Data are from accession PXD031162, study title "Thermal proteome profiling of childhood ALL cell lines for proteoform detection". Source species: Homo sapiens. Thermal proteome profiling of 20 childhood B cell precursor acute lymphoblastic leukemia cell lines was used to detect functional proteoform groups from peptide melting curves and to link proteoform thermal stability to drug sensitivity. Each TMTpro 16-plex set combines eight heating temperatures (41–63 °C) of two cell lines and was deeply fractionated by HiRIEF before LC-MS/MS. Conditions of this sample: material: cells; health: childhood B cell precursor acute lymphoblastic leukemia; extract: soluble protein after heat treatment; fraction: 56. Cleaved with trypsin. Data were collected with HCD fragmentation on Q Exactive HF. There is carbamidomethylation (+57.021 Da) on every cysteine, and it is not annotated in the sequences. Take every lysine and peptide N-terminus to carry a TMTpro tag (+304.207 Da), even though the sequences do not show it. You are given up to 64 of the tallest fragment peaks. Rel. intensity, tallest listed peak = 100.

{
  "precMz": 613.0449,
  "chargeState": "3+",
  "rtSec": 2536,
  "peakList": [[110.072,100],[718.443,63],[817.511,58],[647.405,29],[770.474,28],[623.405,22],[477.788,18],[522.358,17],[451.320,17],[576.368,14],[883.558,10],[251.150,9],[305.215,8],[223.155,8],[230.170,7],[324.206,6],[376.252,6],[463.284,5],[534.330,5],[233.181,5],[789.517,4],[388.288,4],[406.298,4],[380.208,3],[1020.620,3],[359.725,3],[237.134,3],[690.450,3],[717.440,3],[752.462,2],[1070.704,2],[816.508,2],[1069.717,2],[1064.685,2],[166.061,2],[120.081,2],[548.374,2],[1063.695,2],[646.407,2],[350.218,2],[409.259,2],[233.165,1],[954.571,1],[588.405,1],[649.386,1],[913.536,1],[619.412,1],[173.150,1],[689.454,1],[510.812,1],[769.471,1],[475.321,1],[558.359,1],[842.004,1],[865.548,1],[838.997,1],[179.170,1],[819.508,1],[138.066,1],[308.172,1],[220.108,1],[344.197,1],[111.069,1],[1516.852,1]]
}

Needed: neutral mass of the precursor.
Computed: 1836.113 Da. Method: (m/z − 1.00728) × 3.

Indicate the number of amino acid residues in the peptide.
A total of 12 residues.

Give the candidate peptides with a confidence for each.
1) ASLAAVHLFTAK: 0.99

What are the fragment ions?
110.072 is imm. H | 120.081 is imm. F | 223.155 is HL-CO internal | 237.134 is VH internal | 251.150 is HL internal | 305.215 is tag ion | 308.172 is AVH internal | 350.218 is VHL internal | 376.252 is b1 | 451.320 is y1 | 463.284 is b2 | 477.788 is b7^2 | 510.812 is y6^2 | 522.358 is y2 | 534.330 is b8^2 | 548.374 is a3 | 558.359 is b3-H2O | 576.368 is b3 | 619.412 is a4 | 623.405 is y3 | 647.405 is b4 | 649.386 is b10-H2O^2 | 690.450 is a5 | 718.443 is b5 | 752.462 is y4-H2O | 770.474 is y4 | 789.517 is a6 | 817.511 is b6 | 865.548 is y5-H2O | 883.558 is y5 | 954.571 is b7 | 1020.620 is y6

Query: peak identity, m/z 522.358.
The signal at m/z 522.358 corresponds to y2, namely the last 2 residues (AK), charge 1+.

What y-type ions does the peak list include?
y1, y2, y3, y4, y5 and y6.

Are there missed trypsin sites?
No, none.